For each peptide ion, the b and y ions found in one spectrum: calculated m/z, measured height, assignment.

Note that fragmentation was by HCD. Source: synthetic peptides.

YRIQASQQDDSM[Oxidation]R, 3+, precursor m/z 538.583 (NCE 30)
175.119 / 0.27 [y1]
281.161 / 0.13 [b4²⁺]
316.679 / 0.22 [b5²⁺]
320.124 / 0.04 [y5²⁺]
320.172 / 0.14 [b2]
322.154 / 0.07 [y2]
360.195 / 0.19 [b6²⁺]
384.153 / 0.10 [y6²⁺]
409.186 / 0.34 [y3]
424.225 / 0.13 [b7²⁺]
433.256 / 0.12 [b3]
448.182 / 0.09 [y7²⁺]
488.254 / 0.08 [b8²⁺]
524.213 / 0.35 [y4]
561.314 / 0.64 [b4]
632.352 / 0.89 [b5]
639.240 / 1.00 [y5]
719.383 / 0.66 [b6]
767.299 / 0.85 [y6]
847.442 / 0.44 [b7]
895.357 / 0.10 [y7]
982.389 / 0.05 [y8]

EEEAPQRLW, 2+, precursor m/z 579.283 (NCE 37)
205.097 / 0.12 [y1]
259.092 / 0.13 [b2]
318.181 / 0.01 [y2]
350.200 / 0.20 [y5²⁺]
388.135 / 0.04 [b3]
474.282 / 0.08 [y3]
602.341 / 0.13 [y4]
699.394 / 1.00 [y5]
770.431 / 0.27 [y6]
840.385 / 0.02 [b7]
899.473 / 0.23 [y7]
1028.516 / 0.02 [y8]

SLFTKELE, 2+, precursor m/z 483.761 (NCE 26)
148.060 / 0.13 [y1]
201.123 / 0.42 [b2]
261.145 / 0.01 [y2]
348.192 / 0.03 [b3]
383.703 / 0.13 [y6²⁺]
440.245 / 0.02 [y7²⁺]
518.282 / 0.10 [y4]
619.330 / 0.46 [y5]
706.377 / 0.06 [b6]
766.398 / 1.00 [y6]
819.461 / 0.05 [b7]

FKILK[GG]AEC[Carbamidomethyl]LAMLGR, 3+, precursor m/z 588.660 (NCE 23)
175.119 / 0.02 [y1]
232.140 / 0.14 [y2]
238.636 / 0.02 [y4²⁺]
274.155 / 0.02 [y5²⁺]
276.171 / 0.25 [b2]
330.697 / 0.04 [y6²⁺]
345.224 / 0.21 [y3]
372.742 / 0.05 [b5²⁺]
389.255 / 0.11 [b3]
408.261 / 0.04 [b6²⁺]
410.712 / 0.15 [y7²⁺]
472.782 / 0.20 [b7²⁺]
475.233 / 0.05 [y8²⁺]
476.265 / 0.53 [y4]
502.339 / 0.20 [b4]
510.752 / 0.06 [y9²⁺]
547.302 / 1.00 [y5]
552.797 / 0.33 [b8²⁺]
609.339 / 0.41 [b9²⁺]
631.821 / 0.23 [y10²⁺]
644.858 / 0.34 [b10²⁺]
660.386 / 0.39 [y6]
688.363 / 0.20 [y11²⁺]
710.378 / 0.14 [b11²⁺]
744.477 / 0.14 [b5]
744.905 / 0.45 [y12²⁺]
766.920 / 0.08 [b12²⁺]
795.431 / 0.02 [b13²⁺]
808.952 / 0.03 [y13²⁺]
815.514 / 0.09 [b6]
820.417 / 0.37 [y7]
944.556 / 0.12 [b7]
949.459 / 0.10 [y8]
1020.497 / 0.11 [y9]
1104.587 / 0.05 [b8]
1288.708 / 0.02 [b10]

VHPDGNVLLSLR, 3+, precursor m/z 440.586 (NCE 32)
175.119 / 0.15 [y1]
237.135 / 0.15 [b2]
244.663 / 0.02 [y4²⁺]
288.203 / 0.04 [y2]
310.643 / 0.02 [b6²⁺]
375.235 / 0.38 [y3]
449.214 / 0.01 [b4]
488.319 / 1.00 [y4]
506.236 / 0.04 [b5]
601.403 / 0.34 [y5]
620.279 / 0.47 [b6]
700.472 / 0.02 [y6]
719.347 / 0.36 [b7]
832.431 / 0.04 [b8]

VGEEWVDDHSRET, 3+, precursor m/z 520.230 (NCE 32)
157.097 / 0.22 [b2]
286.140 / 0.06 [b3]
315.154 / 0.06 [y5²⁺]
372.667 / 0.10 [y6²⁺]
405.209 / 0.05 [y3]
415.182 / 0.05 [b4]
430.181 / 0.16 [y7²⁺]
479.715 / 0.22 [y8²⁺]
492.241 / 0.20 [y4]
572.755 / 0.49 [y9²⁺]
577.741 / 0.03 [b10²⁺]
601.262 / 0.06 [b5]
629.300 / 0.28 [y5]
637.276 / 0.26 [y10²⁺]
700.330 / 0.02 [b6]
701.797 / 0.17 [y11²⁺]
730.308 / 1.00 [y12²⁺]
744.327 / 0.17 [y6]
859.354 / 0.56 [y7]
958.422 / 0.35 [y8]
1144.502 / 0.12 [y9]
1273.544 / 0.03 [y10]

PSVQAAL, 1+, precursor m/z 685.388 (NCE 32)
132.102 / 0.06 [y1]
185.092 / 0.47 [b2]
203.139 / 0.09 [y2]
274.176 / 0.04 [y3]
284.160 / 0.47 [b3]
402.235 / 0.16 [y4]
412.219 / 1.00 [b4]
483.256 / 0.72 [b5]
501.303 / 0.04 [y5]
554.293 / 0.34 [b6]

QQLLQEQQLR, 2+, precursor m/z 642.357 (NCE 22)
175.119 / 0.24 [y1]
257.124 / 0.36 [b2]
288.203 / 0.20 [y2]
370.208 / 0.22 [b3]
401.214 / 0.08 [y6²⁺]
416.262 / 0.23 [y3]
457.756 / 0.21 [y7²⁺]
483.293 / 0.14 [b4]
514.298 / 0.22 [y8²⁺]
544.320 / 0.40 [y4]
578.328 / 0.04 [y9²⁺]
611.351 / 0.05 [b5]
673.363 / 0.83 [y5]
740.394 / 0.04 [b6]
801.421 / 1.00 [y6]
868.452 / 0.02 [b7]
914.505 / 0.45 [y7]
996.511 / 0.01 [b8]
1027.589 / 0.37 [y8]
1109.595 / 0.02 [b9]

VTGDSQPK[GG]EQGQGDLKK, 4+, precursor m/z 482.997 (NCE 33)
147.113 / 0.06 [y1]
194.650 / 0.01 [y3²⁺]
201.123 / 0.13 [b2]
275.208 / 0.07 [y2]
280.674 / 0.01 [y5²⁺]
373.172 / 0.05 [b4]
373.214 / 0.01 [y7²⁺]
388.292 / 0.10 [y3]
437.243 / 0.01 [y8²⁺]
447.909 / 0.03 [y11³⁺]
460.204 / 0.04 [b5]
501.764 / 0.02 [y9²⁺]
503.319 / 0.02 [y4]
560.340 / 0.15 [y5]
588.262 / 0.02 [b6]
610.638 / 0.02 [y16³⁺]
622.833 / 0.06 [y10²⁺]
671.360 / 1.00 [y11²⁺]
688.399 / 0.03 [y6]
745.420 / 0.12 [y7]
778.905 / 0.04 [y13²⁺]
836.418 / 0.04 [y14²⁺]
864.929 / 0.04 [y15²⁺]
873.479 / 0.03 [y8]
1002.521 / 0.06 [y9]
1341.712 / 0.02 [y11]

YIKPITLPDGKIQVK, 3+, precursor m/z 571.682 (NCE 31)
147.113 / 0.10 [y1]
246.181 / 0.05 [y2]
277.155 / 0.12 [b2]
336.724 / 0.20 [y6²⁺]
358.721 / 0.04 [b6²⁺]
374.240 / 0.06 [y3]
394.237 / 0.02 [y7²⁺]
405.250 / 0.03 [b3]
442.764 / 1.00 [y8²⁺]
487.324 / 0.11 [y4]
499.306 / 0.06 [y9²⁺]
549.830 / 0.05 [y10²⁺]
606.372 / 0.03 [y11²⁺]
615.386 / 0.04 [b5]
654.898 / 0.48 [y12²⁺]
672.440 / 0.18 [y6]
716.434 / 0.22 [b6]
718.945 / 0.31 [y13²⁺]
775.487 / 0.02 [y14²⁺]
787.467 / 0.15 [y7]
829.518 / 0.13 [b7]
884.520 / 0.65 [y8]
997.604 / 0.04 [y9]
1041.598 / 0.02 [b9]
1098.652 / 0.07 [y10]
1211.736 / 0.01 [y11]
1308.789 / 0.01 [y12]

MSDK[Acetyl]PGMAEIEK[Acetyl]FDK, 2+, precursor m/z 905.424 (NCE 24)
219.080 / 0.02 [b2]
262.140 / 0.02 [y2]
334.107 / 0.02 [b3]
409.208 / 0.04 [y3]
504.212 / 0.32 [b4]
579.314 / 0.04 [y4]
601.265 / 0.02 [b5]
653.821 / 0.16 [y11²⁺]
658.286 / 0.01 [b6]
708.356 / 0.04 [y5]
738.874 / 0.12 [y12²⁺]
789.327 / 0.03 [b7]
796.387 / 0.02 [y13²⁺]
821.440 / 0.04 [y6]
839.903 / 0.02 [y14²⁺]
860.364 / 0.02 [b8]
950.483 / 0.07 [y7]
989.407 / 0.01 [b9]
1021.520 / 0.13 [y8]
1102.491 / 0.01 [b10]
1152.561 / 0.02 [y9]
1209.582 / 0.08 [y10]
1306.635 / 1.00 [y11]
1401.639 / 0.01 [b12]
1476.740 / 0.01 [y12]

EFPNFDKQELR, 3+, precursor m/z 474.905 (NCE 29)
175.119 / 0.06 [y1]
273.156 / 0.01 [y4²⁺]
277.118 / 0.03 [b2]
288.203 / 0.15 [y2]
337.203 / 0.05 [y5²⁺]
394.717 / 0.05 [y6²⁺]
417.246 / 0.10 [y3]
468.251 / 0.15 [y7²⁺]
525.272 / 0.37 [y8²⁺]
545.304 / 0.12 [y4]
573.799 / 1.00 [y9²⁺]
647.333 / 0.02 [y10²⁺]
673.399 / 0.09 [y5]
788.426 / 0.11 [y6]
935.495 / 0.09 [y7]
1049.537 / 0.05 [y8]

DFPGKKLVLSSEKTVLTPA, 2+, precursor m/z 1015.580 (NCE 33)
187.108 / 1.00 [y2]
263.103 / 0.14 [b2]
288.155 / 0.27 [y3]
673.367 / 0.08 [b6]
715.406 / 0.15 [b13²⁺]
765.930 / 0.26 [b14²⁺]
786.451 / 0.18 [b7]
815.464 / 0.20 [b15²⁺]
858.493 / 0.14 [y8]
872.006 / 0.17 [b16²⁺]
885.519 / 0.28 [b8]
922.530 / 0.26 [b17²⁺]
998.603 / 0.25 [b9]
1085.635 / 0.10 [b10]
1301.710 / 0.10 [b12]
1429.805 / 0.08 [b13]